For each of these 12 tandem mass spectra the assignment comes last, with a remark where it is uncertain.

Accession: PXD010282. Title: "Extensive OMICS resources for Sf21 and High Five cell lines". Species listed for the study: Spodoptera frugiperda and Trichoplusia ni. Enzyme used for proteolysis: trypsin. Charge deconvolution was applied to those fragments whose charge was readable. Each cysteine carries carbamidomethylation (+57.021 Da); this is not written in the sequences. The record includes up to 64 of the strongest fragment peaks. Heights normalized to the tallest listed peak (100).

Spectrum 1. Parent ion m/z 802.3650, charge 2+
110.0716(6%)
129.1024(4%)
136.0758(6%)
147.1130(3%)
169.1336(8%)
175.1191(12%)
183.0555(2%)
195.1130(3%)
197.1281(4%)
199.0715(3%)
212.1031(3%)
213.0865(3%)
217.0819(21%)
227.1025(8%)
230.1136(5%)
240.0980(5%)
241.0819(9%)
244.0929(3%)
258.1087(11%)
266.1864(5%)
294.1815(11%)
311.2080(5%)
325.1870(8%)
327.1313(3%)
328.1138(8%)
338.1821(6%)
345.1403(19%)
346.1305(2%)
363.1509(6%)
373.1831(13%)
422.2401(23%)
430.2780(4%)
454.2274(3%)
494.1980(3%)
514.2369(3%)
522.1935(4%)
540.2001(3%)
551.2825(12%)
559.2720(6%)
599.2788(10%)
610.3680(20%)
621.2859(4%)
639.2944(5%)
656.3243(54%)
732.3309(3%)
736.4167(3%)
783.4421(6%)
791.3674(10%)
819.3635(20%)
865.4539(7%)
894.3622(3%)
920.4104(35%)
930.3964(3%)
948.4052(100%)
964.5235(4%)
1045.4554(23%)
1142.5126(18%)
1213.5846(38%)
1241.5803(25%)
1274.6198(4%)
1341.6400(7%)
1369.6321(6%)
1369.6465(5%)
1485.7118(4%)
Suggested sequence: SERPEGYEPPVQES
How sure: 0.99
Mass error: -0.5 ppm
Share of listed intensity explained: 78%
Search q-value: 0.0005
Protein match: Small ribosomal subunit protein eS1 (Q95V35)
Protein positions: 250-263
Neutral mass: 1602.715 Da
Peptide ends: one end was not made by the enzyme
Order taken from the database: S1-E2, P4-E5, G6-Y7, E13-S14
Ions assigned: imm. Y = 136.0758, int(PV-CO) = 169.1336, int(PP) = 195.1130, int(PV) = 197.1281, b2-H2O = 199.0715, b2 = 217.0819, int(PE) = 227.1025, int(QE-CO) = 230.1136, int(QE-H2O) = 240.0980, int(QE) = 258.1087, int(PPV) = 294.1815, int(PVQ) = 325.1870, y3-H2O = 345.1403, y3 = 363.1509, b3 = 373.1831, int(PPVQ) = 422.2401, int(PVQE) = 454.2274, int(PPVQE) = 551.2825, y5 = 559.2720, b5 = 599.2788, y6-NH3 = 639.2944, y6 = 656.3243, a7 = 791.3674, b7 = 819.3635, a8 = 920.4104, b8-H2O = 930.3964, b8 = 948.4052, b9 = 1045.4554, b10 = 1142.5126, a11 = 1213.5846, b11 = 1241.5803, a12 = 1341.6400, b12 = 1369.6321

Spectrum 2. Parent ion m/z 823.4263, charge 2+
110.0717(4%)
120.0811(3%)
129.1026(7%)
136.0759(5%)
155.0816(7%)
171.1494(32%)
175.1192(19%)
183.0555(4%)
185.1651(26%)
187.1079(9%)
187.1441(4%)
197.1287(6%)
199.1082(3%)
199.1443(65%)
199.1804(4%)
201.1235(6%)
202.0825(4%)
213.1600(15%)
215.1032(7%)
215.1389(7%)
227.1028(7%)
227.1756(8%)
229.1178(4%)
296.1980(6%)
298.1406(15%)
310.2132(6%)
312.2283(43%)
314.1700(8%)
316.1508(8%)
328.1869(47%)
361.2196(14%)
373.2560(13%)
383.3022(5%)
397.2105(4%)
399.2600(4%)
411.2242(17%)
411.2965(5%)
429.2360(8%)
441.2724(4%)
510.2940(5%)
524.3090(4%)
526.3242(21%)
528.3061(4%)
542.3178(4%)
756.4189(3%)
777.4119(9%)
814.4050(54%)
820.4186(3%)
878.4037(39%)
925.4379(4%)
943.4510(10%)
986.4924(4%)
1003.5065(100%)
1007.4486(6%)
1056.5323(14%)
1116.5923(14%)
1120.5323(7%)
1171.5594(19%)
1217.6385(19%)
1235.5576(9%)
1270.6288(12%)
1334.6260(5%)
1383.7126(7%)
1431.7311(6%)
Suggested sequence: AILLDLEPGTM[+31.9898]DAVR
How sure: 0.40
Not ruled out: none of these (confidence 0.60)
Neutral mass: 1644.838 Da
Ions assigned: y1 = 175.1192, a4 = 383.3022, b4 = 411.2965, b5 = 526.3242, y8 = 878.4037, y9 = 1007.4486, y10 = 1120.5323, y11 = 1235.5576

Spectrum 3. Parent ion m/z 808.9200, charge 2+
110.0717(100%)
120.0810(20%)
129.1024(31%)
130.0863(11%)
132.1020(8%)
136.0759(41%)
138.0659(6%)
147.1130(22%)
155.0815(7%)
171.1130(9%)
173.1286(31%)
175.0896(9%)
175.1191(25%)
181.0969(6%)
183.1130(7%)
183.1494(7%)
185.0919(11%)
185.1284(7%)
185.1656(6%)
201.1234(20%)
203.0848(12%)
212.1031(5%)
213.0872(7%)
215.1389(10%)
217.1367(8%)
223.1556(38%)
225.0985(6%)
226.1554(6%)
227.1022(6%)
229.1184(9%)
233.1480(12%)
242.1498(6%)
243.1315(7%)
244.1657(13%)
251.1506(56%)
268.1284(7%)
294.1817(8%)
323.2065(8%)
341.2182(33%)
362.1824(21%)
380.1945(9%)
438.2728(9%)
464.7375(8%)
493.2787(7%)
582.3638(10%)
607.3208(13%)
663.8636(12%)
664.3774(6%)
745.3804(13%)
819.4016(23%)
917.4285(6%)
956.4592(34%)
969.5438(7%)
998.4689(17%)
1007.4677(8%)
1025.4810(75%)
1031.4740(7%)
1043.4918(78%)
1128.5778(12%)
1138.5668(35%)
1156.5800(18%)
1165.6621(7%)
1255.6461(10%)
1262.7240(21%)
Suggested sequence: HLEINPDHSIVETL
How sure: 0.99
Mass error: +3.0 ppm
Share of listed intensity explained: 59%
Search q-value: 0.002
Neutral mass: 1615.825 Da
Peptide ends: one end was not made by the enzyme
Order taken from the database: H1-L2, P6-D7
Ions assigned: imm. H = 110.0717, y1 = 132.1020, int(SI-CO) = 173.1286, int(SI-H2O) = 183.1130, int(PD-CO) = 185.0919, int(SI) = 201.1234, int(NP) = 212.1031, int(PD) = 213.0872, y2-H2O = 215.1389, a2 = 223.1556, int(HS) = 225.0985, int(VE) = 229.1184, y2 = 233.1480, b2 = 251.1506, b3-H2O = 362.1824, b3 = 380.1945, b4 = 493.2787, b5 = 607.3208, b7 = 819.4016, b8 = 956.4592, b9-H2O = 1025.4810, b9 = 1043.4918, a10 = 1128.5778, b10-H2O = 1138.5668, b10 = 1156.5800, b11 = 1255.6461

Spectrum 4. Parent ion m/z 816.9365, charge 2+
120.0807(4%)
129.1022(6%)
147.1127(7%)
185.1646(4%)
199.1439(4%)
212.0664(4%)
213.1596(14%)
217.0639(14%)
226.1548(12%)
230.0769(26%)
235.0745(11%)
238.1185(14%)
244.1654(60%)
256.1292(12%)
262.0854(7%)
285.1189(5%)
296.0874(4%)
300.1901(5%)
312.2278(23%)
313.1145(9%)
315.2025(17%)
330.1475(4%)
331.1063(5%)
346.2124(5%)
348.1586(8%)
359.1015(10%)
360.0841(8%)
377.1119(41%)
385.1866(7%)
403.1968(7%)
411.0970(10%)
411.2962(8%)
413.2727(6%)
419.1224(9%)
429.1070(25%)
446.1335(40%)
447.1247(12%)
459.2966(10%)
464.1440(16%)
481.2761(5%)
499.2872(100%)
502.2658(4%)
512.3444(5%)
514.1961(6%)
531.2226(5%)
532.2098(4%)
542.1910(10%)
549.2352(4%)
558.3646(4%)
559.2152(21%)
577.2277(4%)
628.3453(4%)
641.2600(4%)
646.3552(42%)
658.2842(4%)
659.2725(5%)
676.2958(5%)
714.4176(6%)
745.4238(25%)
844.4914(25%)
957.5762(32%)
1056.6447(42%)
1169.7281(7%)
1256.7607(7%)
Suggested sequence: DNM[+15.9949]SIVLVVFPSAPK
How sure: 0.99
Mass error: -0.5 ppm
Share of listed intensity explained: 86%
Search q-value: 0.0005
Protein match: Protein phosphatase 1B (LOC118275876, A0A2H1V8M8)
Protein positions: 275-289
Neutral mass: 1631.858 Da
Order taken from the database: D1-N2, P11-S12
Ions assigned: imm. F = 120.0807, y1-H2O = 129.1022, y1 = 147.1127, int(IV-CO) = 185.1646, int(VV) = 199.1439, b2-H2O = 212.0664, int(IV) = 213.1596, int(M[+15.9949]S-H2O) = 217.0639, y2-H2O = 226.1548, b2 = 230.0769, int(M[+15.9949]S) = 235.0745, int(PSA-H2O) = 238.1185, y2 = 244.1654, int(PSA) = 256.1292, int(NM[+15.9949]) = 262.0854, int(SIV) = 300.1901, int(VLV) = 312.2278, b3-CH4SO = 313.1145, y3 = 315.2025, int(M[+15.9949]SI-H2O) = 330.1475, int(VVF) = 346.2124, int(M[+15.9949]SI) = 348.1586, b3-H2O = 359.1015, b3-NH3 = 360.0841, b3 = 377.1119, int(FPSA) = 403.1968, int(VLVV) = 411.2962, int(SIVL) = 413.2727, b4-H2O = 446.1335, int(LVVF) = 459.2966, b4 = 464.1440, y5-H2O = 481.2761, y5 = 499.2872, a5 = 549.2352, b5-H2O = 559.2152, b5 = 577.2277, y6-H2O = 628.3453, y6 = 646.3552, b6-H2O = 658.2842, b6-NH3 = 659.2725, b6 = 676.2958, y7 = 745.4238, y8 = 844.4914, y9 = 957.5762, y10 = 1056.6447, y11 = 1169.7281, y12 = 1256.7607

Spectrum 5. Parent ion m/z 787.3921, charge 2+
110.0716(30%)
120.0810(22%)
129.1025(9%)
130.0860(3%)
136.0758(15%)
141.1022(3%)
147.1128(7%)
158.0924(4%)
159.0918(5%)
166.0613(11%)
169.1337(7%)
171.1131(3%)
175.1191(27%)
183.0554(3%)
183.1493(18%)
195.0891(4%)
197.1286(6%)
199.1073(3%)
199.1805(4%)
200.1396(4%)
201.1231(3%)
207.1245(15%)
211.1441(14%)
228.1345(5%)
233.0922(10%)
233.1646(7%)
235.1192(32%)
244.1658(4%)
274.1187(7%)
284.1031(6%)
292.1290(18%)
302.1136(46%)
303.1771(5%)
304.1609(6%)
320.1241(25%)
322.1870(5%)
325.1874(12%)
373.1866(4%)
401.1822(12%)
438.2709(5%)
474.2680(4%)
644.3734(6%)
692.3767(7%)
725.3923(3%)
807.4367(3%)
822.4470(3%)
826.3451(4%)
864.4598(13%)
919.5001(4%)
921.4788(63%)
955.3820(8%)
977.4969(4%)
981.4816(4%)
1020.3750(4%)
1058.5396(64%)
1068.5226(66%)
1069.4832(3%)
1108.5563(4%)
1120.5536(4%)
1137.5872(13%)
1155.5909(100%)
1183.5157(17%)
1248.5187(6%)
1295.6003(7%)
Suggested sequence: [+27.9949]-FGSVPHGGYGLGLER
How sure: 0.85
Not ruled out: none of these (confidence 0.15)
Mass error: +0.7 ppm
Share of listed intensity explained: 66%
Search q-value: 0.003
Neutral mass: 1572.770 Da
Order taken from the database: F1-G2, G10-L11, G12-L13
Ions assigned: imm. H = 110.0716, imm. F = 120.0810, imm. Y = 136.0758, y1-NH3 = 158.0924, int(VP-CO) = 169.1337, int(GL) = 171.1131, y1 = 175.1191, int(HG) = 195.0891, int(VP) = 197.1286, int(PH-CO) = 207.1245, int(GLG) = 228.1345, b2 = 233.0922, int(PH) = 235.1192, a3 = 292.1290, b3-H2O = 302.1136, y2 = 304.1609, b3 = 320.1241, b4-H2O = 401.1822, y4 = 474.2680, y6 = 644.3734, y7 = 807.4367, y8 = 864.4598, y9 = 921.4788, y10 = 1058.5396, y11-H2O = 1137.5872, y11 = 1155.5909

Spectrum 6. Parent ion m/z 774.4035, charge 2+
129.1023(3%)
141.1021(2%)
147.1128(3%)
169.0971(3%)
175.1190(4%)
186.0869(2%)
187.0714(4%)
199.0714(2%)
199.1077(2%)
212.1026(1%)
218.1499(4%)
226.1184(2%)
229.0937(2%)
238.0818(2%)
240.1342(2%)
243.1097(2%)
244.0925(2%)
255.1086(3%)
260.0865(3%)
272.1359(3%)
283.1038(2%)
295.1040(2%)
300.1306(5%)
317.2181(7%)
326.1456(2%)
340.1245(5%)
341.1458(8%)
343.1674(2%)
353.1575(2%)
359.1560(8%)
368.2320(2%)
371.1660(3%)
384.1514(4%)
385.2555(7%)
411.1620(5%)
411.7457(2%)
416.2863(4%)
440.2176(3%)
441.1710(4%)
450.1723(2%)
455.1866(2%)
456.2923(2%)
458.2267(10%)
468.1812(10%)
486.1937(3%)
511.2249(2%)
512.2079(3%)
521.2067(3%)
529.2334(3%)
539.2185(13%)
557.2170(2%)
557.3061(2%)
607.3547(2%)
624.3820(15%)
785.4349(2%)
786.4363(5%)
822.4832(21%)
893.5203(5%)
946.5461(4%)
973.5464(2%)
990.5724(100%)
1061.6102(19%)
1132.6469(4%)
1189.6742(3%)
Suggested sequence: GEGGGGAAPAPTPAAPLR at M+1
How sure: 0.99
Share of listed intensity explained: 65%
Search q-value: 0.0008
Neutral mass: 1546.792 Da (M+1 peak)
Order taken from the database: G1-E2, P11-T12, P13-A14, P16-L17
Ions assigned: int(AP-CO) = 141.1021, int(AP) = 169.0971, y1 = 175.1190, int(GGA) = 186.0869, b2 = 187.0714, int(PT) = 199.1077, int(GGGG) = 229.0937, int(AAP) = 240.1342, int(GGGA) = 243.1097, b3 = 244.0925, b4-H2O = 283.1038, b5-H2O = 340.1245, y3-NH3 = 368.2320, y3 = 385.2555, y4 = 456.2923, b7-H2O = 468.1812, b7 = 486.1937, b8-H2O = 539.2185, y6-NH3 = 607.3547, y6 = 624.3820, y8 = 822.4832, y9 = 893.5203, y10-NH3 = 973.5464, y10 = 990.5724, y11 = 1061.6102, y12 = 1132.6469, y13 = 1189.6742

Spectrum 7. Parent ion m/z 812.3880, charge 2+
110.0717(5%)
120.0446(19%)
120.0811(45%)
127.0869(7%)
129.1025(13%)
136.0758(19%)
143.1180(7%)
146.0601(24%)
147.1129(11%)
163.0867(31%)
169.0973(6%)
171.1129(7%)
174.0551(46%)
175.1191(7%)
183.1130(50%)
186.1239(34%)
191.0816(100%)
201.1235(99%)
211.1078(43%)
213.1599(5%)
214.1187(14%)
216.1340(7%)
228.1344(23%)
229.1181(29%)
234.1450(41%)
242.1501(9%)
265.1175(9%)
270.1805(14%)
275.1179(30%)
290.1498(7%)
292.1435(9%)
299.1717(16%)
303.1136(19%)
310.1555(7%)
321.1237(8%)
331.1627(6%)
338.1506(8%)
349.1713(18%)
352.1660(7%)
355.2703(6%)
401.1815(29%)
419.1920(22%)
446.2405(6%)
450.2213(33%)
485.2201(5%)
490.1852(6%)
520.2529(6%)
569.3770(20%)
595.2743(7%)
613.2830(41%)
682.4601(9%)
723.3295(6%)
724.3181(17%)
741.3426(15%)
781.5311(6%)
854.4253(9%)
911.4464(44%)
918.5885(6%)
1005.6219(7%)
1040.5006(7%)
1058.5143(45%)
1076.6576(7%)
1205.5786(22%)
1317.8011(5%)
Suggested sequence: EVW[+3.9949]FFGLQYTDSK
How sure: 0.90
Mass error: -0.1 ppm
Share of listed intensity explained: 58%
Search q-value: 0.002
Neutral mass: 1622.761 Da
Order taken from the database: E1-V2
Ions assigned: imm. F = 120.0811, y1-H2O = 129.1025, imm. Y = 136.0758, int(GL-CO) = 143.1180, y1 = 147.1129, int(GL) = 171.1129, a2 = 201.1235, b2-H2O = 211.1078, y2-H2O = 216.1340, b2 = 229.1181, y2 = 234.1450, int(LQ) = 242.1501, int(YT) = 265.1175, int(VW[+3.9949]) = 290.1498, int(GLQ) = 299.1717, int(W[+3.9949]F-CO) = 310.1555, y3-H2O = 331.1627, int(W[+3.9949]F) = 338.1506, y3 = 349.1713, int(FFG) = 352.1660, b3-H2O = 401.1815, b3 = 419.1920, int(FGLQ) = 446.2405, y4 = 450.2213, int(W[+3.9949]FF) = 485.2201, y5-H2O = 595.2743, y5 = 613.2830, y6-H2O = 723.3295, y6-NH3 = 724.3181, y6 = 741.3426, y7 = 854.4253, y8 = 911.4464, y9-H2O = 1040.5006, y9 = 1058.5143, y10 = 1205.5786

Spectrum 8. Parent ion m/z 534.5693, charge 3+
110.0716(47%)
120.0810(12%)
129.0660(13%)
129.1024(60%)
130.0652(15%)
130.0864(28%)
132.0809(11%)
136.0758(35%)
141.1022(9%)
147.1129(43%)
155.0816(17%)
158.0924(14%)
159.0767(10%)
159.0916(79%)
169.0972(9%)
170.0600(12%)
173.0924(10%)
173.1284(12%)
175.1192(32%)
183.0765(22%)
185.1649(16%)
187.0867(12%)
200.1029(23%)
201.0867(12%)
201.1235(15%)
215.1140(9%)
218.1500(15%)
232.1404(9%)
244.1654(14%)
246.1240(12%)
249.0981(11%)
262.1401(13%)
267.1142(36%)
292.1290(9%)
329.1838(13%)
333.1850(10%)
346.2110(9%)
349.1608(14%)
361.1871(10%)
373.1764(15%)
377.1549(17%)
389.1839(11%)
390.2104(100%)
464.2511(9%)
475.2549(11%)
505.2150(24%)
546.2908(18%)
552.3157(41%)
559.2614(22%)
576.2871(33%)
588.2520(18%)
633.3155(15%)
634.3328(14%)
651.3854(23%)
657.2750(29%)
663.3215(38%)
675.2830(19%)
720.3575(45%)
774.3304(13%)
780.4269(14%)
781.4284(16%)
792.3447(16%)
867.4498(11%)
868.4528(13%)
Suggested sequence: EAGHQTS[+27.9949]AESWGTGR
How sure: 0.60
Not ruled out: EAGHQT[+27.9949]SAESWGTGR (confidence 0.25); none of these (confidence 0.15)
These differ only in where the modification sits.
Neutral mass: 1600.686 Da
Ions assigned, assuming the first: imm. H = 110.0716, y1-NH3 = 158.0924, imm. W = 159.0916, a2 = 173.0924, y1 = 175.1192, b2-H2O = 183.0765, b2 = 201.0867, y2-NH3 = 215.1140, y2 = 232.1404, y3 = 333.1850, b4-H2O = 377.1549, y4 = 390.2104, b5-H2O = 505.2150, y5-NH3 = 559.2614, y5 = 576.2871, y6 = 663.3215

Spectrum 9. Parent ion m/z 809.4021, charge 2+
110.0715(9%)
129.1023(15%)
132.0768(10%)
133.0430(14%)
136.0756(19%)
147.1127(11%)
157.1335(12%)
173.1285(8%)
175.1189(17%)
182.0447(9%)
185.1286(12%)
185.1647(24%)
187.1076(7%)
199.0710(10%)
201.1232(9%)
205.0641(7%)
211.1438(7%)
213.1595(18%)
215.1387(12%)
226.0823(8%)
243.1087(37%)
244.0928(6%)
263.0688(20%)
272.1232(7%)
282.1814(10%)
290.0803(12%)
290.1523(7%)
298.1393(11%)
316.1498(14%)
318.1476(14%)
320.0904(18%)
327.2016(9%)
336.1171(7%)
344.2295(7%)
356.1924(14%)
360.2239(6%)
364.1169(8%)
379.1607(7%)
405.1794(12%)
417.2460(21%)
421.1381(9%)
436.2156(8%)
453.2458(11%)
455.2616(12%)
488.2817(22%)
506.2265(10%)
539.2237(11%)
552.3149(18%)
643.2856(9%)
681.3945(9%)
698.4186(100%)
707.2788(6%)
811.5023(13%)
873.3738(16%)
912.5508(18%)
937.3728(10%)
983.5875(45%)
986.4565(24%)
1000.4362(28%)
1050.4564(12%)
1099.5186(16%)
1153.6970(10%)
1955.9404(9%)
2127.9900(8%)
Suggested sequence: VINQILTEM[+15.9949]D[-18.0106]GMGAK
How sure: 0.20
Not ruled out: VINQILTEMD[-18.0106]GM[+15.9949]GAK (confidence 0.20); none of these (confidence 0.60)
These differ only in where the modification sits.
Neutral mass: 1616.790 Da
Ions assigned, assuming the first: y1-H2O = 129.1023, y1 = 147.1127, a2 = 185.1647, y2-NH3 = 201.1232, b2 = 213.1595, b3 = 327.2016, b4 = 455.2616, y7-CH4SO = 643.2856, y7 = 707.2788, y9-CH4SO = 873.3738, y9 = 937.3728, y10-CH4SO = 986.4565, y10 = 1050.4564

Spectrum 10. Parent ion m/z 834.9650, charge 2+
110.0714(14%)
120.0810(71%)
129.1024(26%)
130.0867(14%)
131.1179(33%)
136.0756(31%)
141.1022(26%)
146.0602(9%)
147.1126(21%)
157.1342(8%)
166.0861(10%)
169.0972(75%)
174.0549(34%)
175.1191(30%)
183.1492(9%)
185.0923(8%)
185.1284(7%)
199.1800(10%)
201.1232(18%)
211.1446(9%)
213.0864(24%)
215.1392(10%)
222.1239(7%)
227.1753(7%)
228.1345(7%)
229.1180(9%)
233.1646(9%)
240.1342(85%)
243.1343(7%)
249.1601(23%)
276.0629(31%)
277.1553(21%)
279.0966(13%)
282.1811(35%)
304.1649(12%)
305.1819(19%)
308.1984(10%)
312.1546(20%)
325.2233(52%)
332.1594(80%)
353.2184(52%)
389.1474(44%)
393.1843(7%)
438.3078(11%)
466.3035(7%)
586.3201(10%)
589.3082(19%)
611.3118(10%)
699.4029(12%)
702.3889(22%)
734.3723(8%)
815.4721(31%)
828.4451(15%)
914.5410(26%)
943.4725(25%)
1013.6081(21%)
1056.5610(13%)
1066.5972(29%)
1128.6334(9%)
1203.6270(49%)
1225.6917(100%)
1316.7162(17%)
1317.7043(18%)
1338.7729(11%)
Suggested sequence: APAIIFIDELD[-18.0106]AIGTK
How sure: 0.85
Not ruled out: none of these (confidence 0.15)
Mass error: +1.2 ppm
Share of listed intensity explained: 42%
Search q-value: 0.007
Neutral mass: 1667.915 Da
Order taken from the database: A1-P2, D11-I13, G14-T15
Ions assigned: imm. F = 120.0810, y1-H2O = 129.1024, y1-NH3 = 130.0867, a2 = 141.1022, y1 = 147.1126, b2 = 169.0972, b3-H2O = 222.1239, b3 = 240.1342, int(PAI) = 282.1811, y3 = 305.1819, a4 = 325.2233, b4 = 353.2184, a5 = 438.3078, b5 = 466.3035, y6 = 586.3201, y7 = 699.4029, y8 = 828.4451, y9 = 943.4725, y10 = 1056.5610, y11 = 1203.6270, y12 = 1316.7162

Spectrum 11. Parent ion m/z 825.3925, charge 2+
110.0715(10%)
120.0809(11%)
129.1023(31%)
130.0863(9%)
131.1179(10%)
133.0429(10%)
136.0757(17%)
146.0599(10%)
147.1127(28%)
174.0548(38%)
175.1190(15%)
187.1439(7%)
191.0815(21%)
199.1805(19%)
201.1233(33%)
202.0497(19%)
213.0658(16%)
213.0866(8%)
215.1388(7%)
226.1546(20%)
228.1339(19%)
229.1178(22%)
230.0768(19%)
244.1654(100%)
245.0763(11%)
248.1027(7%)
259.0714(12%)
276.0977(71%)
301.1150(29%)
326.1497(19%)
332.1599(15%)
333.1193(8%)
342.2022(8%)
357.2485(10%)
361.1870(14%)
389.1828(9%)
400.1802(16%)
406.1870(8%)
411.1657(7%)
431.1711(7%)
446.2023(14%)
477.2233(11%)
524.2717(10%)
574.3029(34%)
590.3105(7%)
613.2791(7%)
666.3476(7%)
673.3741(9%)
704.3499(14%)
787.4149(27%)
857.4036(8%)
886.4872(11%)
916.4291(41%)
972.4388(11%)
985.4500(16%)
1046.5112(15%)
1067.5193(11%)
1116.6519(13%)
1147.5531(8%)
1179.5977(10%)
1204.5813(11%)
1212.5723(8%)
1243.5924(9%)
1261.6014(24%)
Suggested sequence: W[+31.9898]GLGGTCVNVGCIPK
How sure: 0.90
Mass error: +0.2 ppm
Share of listed intensity explained: 48%
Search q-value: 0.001
Neutral mass: 1648.770 Da
Order taken from the database: W1-G2, G11-C12
Ions assigned: y1-H2O = 129.1023, y1-NH3 = 130.0863, imm. C(cam) = 133.0429, y1 = 147.1127, a1 = 191.0815, y2-H2O = 226.1546, int(GLG) = 228.1339, y2 = 244.1654, a2 = 248.1027, b2 = 276.0977, y3 = 357.2485, a3 = 361.1870, b3 = 389.1828, int(NVGC) = 431.1711, b4 = 446.2023, y5 = 574.3029, y6 = 673.3741, y7 = 787.4149, y8 = 886.4872, y9 = 1046.5112, y10 = 1147.5531, y11 = 1204.5813, y12-H2O = 1243.5924, y12 = 1261.6014

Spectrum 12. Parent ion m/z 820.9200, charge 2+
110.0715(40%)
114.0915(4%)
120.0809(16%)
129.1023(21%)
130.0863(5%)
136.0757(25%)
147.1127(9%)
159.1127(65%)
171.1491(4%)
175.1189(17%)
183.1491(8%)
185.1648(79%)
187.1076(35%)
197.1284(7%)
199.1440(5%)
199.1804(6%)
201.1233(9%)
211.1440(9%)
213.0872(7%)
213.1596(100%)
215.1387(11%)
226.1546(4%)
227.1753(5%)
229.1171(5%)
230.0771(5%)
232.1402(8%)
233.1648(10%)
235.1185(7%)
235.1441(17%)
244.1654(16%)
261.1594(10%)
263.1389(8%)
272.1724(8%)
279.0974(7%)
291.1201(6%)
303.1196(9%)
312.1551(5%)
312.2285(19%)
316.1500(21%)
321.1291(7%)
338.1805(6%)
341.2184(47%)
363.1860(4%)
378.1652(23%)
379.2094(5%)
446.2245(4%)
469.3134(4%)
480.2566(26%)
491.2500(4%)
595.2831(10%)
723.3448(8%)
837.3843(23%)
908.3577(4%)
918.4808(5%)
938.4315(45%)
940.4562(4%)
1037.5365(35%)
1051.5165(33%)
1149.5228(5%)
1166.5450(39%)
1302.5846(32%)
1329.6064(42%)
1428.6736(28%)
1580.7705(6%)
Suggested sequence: IVVYDITNQDTFGR
How sure: 0.99
Mass error: +3.0 ppm
Share of listed intensity explained: 57%
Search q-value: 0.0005
Neutral mass: 1639.825 Da
Peptide ends: one end was not made by the enzyme
Order taken from the database: I1-V2
Ions assigned: imm. F = 120.0809, imm. Y = 136.0757, int(VV-CO) = 171.1491, y1 = 175.1189, a2 = 185.1648, int(IT-H2O) = 197.1284, int(VV) = 199.1440, int(DI-CO) = 201.1233, b2 = 213.1596, int(IT) = 215.1387, int(DI) = 229.1171, y2 = 232.1402, int(VY-CO) = 235.1441, int(VY) = 263.1389, int(YD) = 279.0974, b3 = 312.2285, int(VYD) = 378.1652, y3 = 379.2094, y4 = 480.2566, int(VYDI) = 491.2500, y5 = 595.2831, y6 = 723.3448, y7 = 837.3843, y8 = 938.4315, y9 = 1051.5165, y10-NH3 = 1149.5228, y10 = 1166.5450, y11 = 1329.6064, y12 = 1428.6736